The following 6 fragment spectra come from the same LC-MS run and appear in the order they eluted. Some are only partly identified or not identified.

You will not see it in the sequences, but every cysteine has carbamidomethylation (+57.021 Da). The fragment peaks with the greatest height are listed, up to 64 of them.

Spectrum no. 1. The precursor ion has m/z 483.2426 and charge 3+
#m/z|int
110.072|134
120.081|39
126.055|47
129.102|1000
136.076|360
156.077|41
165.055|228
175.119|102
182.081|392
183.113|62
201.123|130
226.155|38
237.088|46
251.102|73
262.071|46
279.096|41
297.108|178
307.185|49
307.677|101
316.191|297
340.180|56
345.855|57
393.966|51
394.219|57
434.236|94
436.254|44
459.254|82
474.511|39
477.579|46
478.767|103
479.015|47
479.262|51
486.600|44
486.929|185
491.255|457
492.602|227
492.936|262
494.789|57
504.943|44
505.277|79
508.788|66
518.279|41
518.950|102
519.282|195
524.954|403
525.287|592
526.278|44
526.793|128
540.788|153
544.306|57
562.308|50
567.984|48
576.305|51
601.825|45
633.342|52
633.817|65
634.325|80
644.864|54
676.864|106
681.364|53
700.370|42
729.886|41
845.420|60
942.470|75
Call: RKHIM(+15.99)GQNVADY - strong
Modified residues: oxidation on M5; Molecular formula: C61H98N20O19S; Mass error: +1.5 ppm; Intensity explained: 25%; Species: Homo sapiens; Order taken from the database: R1-Q7
Fragment assignments: 110.072 (Imm-H), 136.076 (Imm-Y), 182.081 (y1), 279.096 (y2-H2O), 297.108 (y2), 434.236 (b7 2+), 491.255 (b8 2+), 526.278 (KHIM(+15.99) internal), 540.788 (b9 2+), 576.305 (b10 2+), 633.817 (b11 2+), 634.325 (b11 2+ M+1)

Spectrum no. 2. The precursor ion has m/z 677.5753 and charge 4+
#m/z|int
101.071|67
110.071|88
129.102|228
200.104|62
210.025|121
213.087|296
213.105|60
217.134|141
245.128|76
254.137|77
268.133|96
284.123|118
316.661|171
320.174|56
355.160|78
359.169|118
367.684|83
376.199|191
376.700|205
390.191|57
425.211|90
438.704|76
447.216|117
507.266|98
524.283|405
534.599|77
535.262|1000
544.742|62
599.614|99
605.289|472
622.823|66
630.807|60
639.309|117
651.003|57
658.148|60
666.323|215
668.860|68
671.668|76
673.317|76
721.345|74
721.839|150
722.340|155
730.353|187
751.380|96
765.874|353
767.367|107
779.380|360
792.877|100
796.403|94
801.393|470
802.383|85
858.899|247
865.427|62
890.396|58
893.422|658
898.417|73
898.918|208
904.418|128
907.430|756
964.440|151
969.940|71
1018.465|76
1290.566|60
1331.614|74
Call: YRSQPFNPDAAQANKNHQDVRSY selected as M+1 - very strong
Modified residues: none; Molecular formula: C116H172N38O38; Intensity explained: 81%; Species: Homo sapiens; Order taken from the database: Y1-R2, S3-Q4, N14-K15, R21-Y23
Fragment assignments: 101.071 (Imm-Q), 110.071 (Imm-H), 200.104 (AQ internal), 213.087 (PD internal), 217.134 (PF-CO internal), 245.128 (PF internal), 268.133 (b4 2+), 284.123 (PDA internal), 316.661 (b5 2+), 320.174 (b2), 355.160 (PDAA internal), 359.169 (PFN internal), 390.191 (b6 2+), 425.211 (y3), 438.704 (b7-NH3 2+), 447.216 (b7 2+), 507.266 (a4), 524.283 (y4), 534.599 (y14 3+), 535.262 (b4), 544.742 (b9-NH3 2+), 605.289 (y16 3+), 630.807 (y10 2+), 639.309 (y5), 666.323 (y11 2+), 721.345 (y12-H2O 2+), 721.839 (y12-NH3 2+), 722.340 (y12-NH3 2+ M+1), 730.353 (y12 2+), 765.874 (y13 2+), 767.367 (y6), 779.380 (b6), 792.877 (y14-NH3 2+), 801.393 (y14 2+), 858.899 (y15 2+), 865.427 (a7), 893.422 (b7), 898.417 (y16-H2O 2+), 898.918 (y16-NH3 2+), 904.418 (y7), 907.430 (y16 2+), 964.440 (y17 2+), 1018.465 (y8)

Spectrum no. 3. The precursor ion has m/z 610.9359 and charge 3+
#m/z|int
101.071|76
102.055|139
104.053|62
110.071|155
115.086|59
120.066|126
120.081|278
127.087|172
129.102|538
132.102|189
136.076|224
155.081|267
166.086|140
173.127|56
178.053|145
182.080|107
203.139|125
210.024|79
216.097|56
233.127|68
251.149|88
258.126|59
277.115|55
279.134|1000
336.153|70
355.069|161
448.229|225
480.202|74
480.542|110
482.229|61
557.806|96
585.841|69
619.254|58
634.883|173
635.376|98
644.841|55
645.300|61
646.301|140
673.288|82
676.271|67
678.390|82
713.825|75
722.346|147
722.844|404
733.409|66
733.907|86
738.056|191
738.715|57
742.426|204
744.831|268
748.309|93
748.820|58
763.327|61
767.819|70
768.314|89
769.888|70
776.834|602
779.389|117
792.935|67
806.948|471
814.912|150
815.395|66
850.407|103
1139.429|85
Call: GPMKSGN(+0.98)FGGSRNM(+15.99)GGPY - moderate / GPMKSGNFGGSRN(+0.98)M(+15.99)GGPY - very weak
These differ only in where the modification sits.
Species: Homo sapiens
Fragment assignments (first sequence): 104.053 (Imm-M), 120.081 (Imm-F), 127.087 (a2), 136.076 (Imm-Y), 155.081 (b2), 182.080 (y1), 258.126 (a3), 279.134 (y2), 336.153 (y3), 645.300 (a7), 646.301 (b13 2+), 673.288 (b7), 767.819 (b16-H2O 2+), 768.314 (b16-NH3 2+), 776.834 (b16 2+)

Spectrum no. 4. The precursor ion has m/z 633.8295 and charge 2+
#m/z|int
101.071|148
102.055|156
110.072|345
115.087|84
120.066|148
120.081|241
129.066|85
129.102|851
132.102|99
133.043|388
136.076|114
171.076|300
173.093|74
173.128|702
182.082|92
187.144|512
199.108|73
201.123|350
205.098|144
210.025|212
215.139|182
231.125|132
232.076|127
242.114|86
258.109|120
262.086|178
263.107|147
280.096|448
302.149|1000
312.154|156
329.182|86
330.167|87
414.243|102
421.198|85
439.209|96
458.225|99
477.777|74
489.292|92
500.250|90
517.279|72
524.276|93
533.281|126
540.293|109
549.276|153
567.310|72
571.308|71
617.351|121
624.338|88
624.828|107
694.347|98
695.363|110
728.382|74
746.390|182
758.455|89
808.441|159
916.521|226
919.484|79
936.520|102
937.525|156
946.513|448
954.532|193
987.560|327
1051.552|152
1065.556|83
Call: KIFVGNVSAACT - strong
Modified residues: only the fixed ones; Molecular formula: C55H91N15O17S; Mass error: +0.5 ppm; Intensity explained: 20%; Species: Homo sapiens; Order taken from the database: K1-V7, S8-A9
Fragment assignments: 102.055 (y1-H2O), 120.066 (y1), 120.081 (Imm-F), 133.043 (Imm-C(cam)), 262.086 (y2-H2O), 280.096 (y2), 414.243 (b8-H2O 2+), 624.828 (parent-H2O 2+), 758.455 (b7), 916.521 (b9), 987.560 (b10)

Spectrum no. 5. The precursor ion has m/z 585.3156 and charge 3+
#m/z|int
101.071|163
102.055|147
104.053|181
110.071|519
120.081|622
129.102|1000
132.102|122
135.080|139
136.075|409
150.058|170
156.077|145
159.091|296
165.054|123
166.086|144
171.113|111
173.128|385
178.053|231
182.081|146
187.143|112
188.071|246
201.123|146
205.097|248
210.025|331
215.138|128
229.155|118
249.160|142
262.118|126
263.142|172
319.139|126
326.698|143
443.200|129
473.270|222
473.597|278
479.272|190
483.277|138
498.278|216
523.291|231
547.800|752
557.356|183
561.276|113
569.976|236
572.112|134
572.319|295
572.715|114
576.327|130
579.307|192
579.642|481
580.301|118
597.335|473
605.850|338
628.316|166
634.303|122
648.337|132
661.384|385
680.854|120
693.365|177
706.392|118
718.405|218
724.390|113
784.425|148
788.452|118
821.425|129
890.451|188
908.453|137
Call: RRLPEAIEEVKNGGW - very strong
Modified residues: none; Molecular formula: C77H124N24O23; Mass error: -1.2 ppm; Intensity explained: 28%; Species: Homo sapiens; Order taken from the database: R1-E5, A6-E8
Fragment assignments: 102.055 (Imm-E), 159.091 (Imm-W), 205.097 (y1), 262.118 (y2), 319.139 (y3), 326.698 (b5 2+), 483.277 (b8 2+), 547.800 (b9 2+), 561.276 (y5), 579.307 (parent-H2O 3+), 579.642 (parent-NH3 3+), 597.335 (b10 2+), 661.384 (b11 2+), 706.392 (b6-NH3), 718.405 (b12 2+)

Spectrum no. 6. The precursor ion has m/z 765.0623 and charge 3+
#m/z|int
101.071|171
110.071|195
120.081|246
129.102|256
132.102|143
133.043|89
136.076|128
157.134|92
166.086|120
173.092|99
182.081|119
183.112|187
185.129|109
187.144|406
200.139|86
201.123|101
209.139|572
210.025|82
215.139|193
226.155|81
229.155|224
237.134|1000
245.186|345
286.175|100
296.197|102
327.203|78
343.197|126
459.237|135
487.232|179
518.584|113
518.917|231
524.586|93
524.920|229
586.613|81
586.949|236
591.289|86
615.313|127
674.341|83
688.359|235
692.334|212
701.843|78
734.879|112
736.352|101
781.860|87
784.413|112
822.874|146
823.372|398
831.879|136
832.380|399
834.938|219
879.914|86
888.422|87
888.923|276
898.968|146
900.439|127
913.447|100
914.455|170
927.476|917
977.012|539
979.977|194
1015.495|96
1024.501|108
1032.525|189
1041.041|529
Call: HVPEGATPKDGPSAGCTIVTALL selected as M+2 - strong
Modified residues: only the fixed ones; Molecular formula: C99H163N27O33S; Intensity explained: 34%; Species: Homo sapiens; Order taken from the database: H1-V2, P3-A6, P8-T17, V19-A21
Fragment assignments: 110.071 (Imm-H), 132.102 (y1), 133.043 (Imm-C(cam)), 209.139 (a2), 237.134 (b2), 245.186 (y2), 286.175 (TAL internal), 327.203 (TPK internal), 591.289 (b6), 692.334 (b7), 822.874 (b17-H2O 2+), 823.372 (b17-NH3 2+), 831.879 (b17 2+), 832.380 (b17 2+ M+1), 879.914 (b18-NH3 2+), 888.422 (b18 2+), 888.923 (b18 2+ M+1)

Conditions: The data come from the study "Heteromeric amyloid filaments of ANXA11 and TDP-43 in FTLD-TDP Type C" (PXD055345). Sampled organism(s): Homo sapiens. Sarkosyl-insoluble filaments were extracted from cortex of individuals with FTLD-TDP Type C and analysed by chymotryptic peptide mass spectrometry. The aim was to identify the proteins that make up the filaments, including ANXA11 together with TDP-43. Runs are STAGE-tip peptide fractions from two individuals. Proteolysis: chymotrypsin. MS2 spectra: HCD, acquired on Q Exactive Plus.